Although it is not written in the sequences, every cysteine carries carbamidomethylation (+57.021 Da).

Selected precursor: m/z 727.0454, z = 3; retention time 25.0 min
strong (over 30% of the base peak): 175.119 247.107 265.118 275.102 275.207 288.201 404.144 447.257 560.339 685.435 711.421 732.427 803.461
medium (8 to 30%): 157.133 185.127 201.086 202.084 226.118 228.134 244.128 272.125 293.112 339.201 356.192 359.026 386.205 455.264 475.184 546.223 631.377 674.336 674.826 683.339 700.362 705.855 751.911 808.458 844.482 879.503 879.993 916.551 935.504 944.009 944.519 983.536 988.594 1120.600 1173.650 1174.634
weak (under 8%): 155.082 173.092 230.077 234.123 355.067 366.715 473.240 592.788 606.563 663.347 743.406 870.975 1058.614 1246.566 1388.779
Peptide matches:
1. EYEAALNSKDAALATALGDKK: 99%
Mods: none
Calculated mass: 2178.1168 Da
Precursor error: -1.1 ppm
Cleavages seen: 14 of 20
Protein match: Lamin-B1 (LMNB1, P20700)
Protein positions: 137-157
Taxon: Homo sapiens
Neutral mass: 2178.114 Da
Order taken from the database: E1-Y2, S8-K9, G18-D19
Annotated peaks:
275.207 → y2
447.257 → y4
560.339 → y5
631.377 → y6
732.427 → y7
366.715 → y7^2+
803.461 → y8
916.551 → y9
1058.614 → y11
1173.650 → y12
1388.779 → y14
751.911 → y15^2+
808.458 → y16^2+
879.503 → y18^2+
944.009 → y19^2+
293.112 → b2
743.406 → y15-17^2+
870.975 → y18-17^2+
935.504 → y19-17^2+
275.102 → b2-18
404.144 → b3-18
475.184 → b4-18
546.223 → b5-18
1246.566 → b12-17
265.118 → a2
155.082 → int. AT-18
157.133 → int. AL-28
173.092 → int. AT
185.127 → int. AL
201.086 → int. EA
228.134 → int. LN
244.128 → int. KD
272.125 → int. EAA
386.205 → int. ALNS
944.519 → y19^2+ isotope

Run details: The sample analysed here came from Homo sapiens. Sample conditions: material: lung tissue; clinical group: adjacent non-tumor lung; method: label-free LC-MS/MS, Q Exactive, basic reversed-phase fractionation; fraction: bRPLC fraction 06. Proteolysis: trypsin. Note that fragmentation was by HCD.